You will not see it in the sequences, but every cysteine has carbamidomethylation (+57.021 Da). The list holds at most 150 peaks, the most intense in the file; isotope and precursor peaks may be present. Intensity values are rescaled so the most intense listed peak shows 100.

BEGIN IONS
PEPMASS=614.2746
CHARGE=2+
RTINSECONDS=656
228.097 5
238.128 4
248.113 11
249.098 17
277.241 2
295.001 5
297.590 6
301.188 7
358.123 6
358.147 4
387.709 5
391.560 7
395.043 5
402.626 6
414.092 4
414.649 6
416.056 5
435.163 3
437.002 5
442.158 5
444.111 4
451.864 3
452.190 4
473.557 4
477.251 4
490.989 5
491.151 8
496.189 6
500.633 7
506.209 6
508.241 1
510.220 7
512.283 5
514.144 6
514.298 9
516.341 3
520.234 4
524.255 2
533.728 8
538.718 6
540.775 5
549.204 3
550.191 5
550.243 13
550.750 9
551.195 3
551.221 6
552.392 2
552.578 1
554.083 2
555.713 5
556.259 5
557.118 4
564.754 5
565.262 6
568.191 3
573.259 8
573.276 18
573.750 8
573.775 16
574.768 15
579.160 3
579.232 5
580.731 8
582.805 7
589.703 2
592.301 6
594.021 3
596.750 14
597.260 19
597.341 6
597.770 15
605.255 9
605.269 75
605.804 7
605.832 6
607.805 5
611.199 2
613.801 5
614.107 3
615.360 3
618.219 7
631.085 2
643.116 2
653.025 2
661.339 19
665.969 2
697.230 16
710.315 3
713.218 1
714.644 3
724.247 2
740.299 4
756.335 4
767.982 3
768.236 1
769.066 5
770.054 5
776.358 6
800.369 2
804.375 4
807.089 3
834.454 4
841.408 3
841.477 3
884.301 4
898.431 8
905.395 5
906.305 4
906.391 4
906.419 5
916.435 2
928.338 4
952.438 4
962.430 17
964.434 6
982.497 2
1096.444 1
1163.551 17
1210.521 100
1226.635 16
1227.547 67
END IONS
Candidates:
- QHGEDM[+15.9949]PEIR, probability 0.99
Modifications: oxidation on M6; Chemical formula: C49H78N16O19S; Theoretical neutral mass: 1226.5350 Da; Precursor error: -0.3 ppm; Explained intensity: 32%; Bond coverage: 6 of 9; Protein: Probable phosphoketolase (BAB2_0836, Q2YK44); Protein positions: 772-781; Protein's organism: Brucella abortus; Observed mass: 1226.535 Da; Stretches of unproven order: P7-R10
Assignments: a2 at 238.13, b2-H2O at 248.11, b2-NH3 at 249.10, b4-NH3 at 435.16, b4 at 452.19, y4 at 514.30, b5-H2O at 549.20, b5-NH3 at 550.19, y9²⁺ at 550.24, y9²⁺+i at 550.75, b5-NH3+i at 551.20, parent-H2O²⁺ at 605.27, y5 at 661.34, b6-NH3 at 697.23, y6 at 776.36, y7-CH4SO at 841.41, y8-CH4SO at 898.43, y7 at 905.40, y7+i at 906.39, y8 at 962.43, parent at 1227.55

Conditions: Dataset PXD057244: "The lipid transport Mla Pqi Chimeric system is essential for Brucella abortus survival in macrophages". Derived from Brucella abortus. Experimental condition: material: cell lysate; extract: Strep-tag affinity pull-down of MpcA (MagStrep XT beads). The peptides result from digestion with trypsin. Measured on timsTOF Pro.